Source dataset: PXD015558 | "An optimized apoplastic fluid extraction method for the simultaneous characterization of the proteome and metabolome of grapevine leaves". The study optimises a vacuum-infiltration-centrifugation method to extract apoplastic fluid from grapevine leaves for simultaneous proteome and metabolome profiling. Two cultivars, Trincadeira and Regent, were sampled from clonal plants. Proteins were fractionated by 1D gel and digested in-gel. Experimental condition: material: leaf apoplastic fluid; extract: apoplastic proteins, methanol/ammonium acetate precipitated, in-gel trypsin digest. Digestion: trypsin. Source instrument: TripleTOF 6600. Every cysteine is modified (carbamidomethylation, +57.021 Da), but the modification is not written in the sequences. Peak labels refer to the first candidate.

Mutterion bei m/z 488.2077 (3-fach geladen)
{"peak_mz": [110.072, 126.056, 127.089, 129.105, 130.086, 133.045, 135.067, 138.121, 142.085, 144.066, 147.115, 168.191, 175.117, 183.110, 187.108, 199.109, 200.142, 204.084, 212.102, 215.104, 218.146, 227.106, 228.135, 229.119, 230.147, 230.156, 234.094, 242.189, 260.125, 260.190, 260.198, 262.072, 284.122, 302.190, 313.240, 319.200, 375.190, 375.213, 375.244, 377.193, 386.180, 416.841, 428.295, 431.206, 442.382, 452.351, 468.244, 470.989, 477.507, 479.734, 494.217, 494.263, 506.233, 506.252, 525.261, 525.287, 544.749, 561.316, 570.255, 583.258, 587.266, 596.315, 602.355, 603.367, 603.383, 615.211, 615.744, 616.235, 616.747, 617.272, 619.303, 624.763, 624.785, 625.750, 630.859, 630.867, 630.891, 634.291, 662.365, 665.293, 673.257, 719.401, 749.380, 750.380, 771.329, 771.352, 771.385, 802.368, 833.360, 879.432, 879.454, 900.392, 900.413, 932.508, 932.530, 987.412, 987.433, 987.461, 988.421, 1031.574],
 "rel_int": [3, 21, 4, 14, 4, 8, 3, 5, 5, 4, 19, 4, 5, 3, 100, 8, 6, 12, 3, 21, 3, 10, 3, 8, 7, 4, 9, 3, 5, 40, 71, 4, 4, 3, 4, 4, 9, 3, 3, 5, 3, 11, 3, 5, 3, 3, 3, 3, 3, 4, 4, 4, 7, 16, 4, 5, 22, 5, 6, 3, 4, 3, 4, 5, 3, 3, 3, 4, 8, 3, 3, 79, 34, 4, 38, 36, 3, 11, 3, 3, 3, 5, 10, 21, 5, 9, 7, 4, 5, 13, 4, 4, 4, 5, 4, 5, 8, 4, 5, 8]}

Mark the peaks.
110.072 is immonium H; 133.045 is immonium C(cam); 175.117 is y1; 187.108 is a2; 215.104 is b2; 377.193 is y3; 386.180 is y6++; 416.841 is y10+++; 494.217 is y8++; 506.233 is y4; 544.749 is y9++; 615.744 is y10-H2O++; 616.235 is y10-NH3++; 617.272 is y5-NH3; 624.763 is y10++; 634.291 is y5; 665.293 is y11-H2O++; 771.352 is y6; 900.392 is y7; 987.433 is y8; 988.421 is y8 isotope

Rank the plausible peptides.
DVCTSEHQEMAR
Match probability: 0.99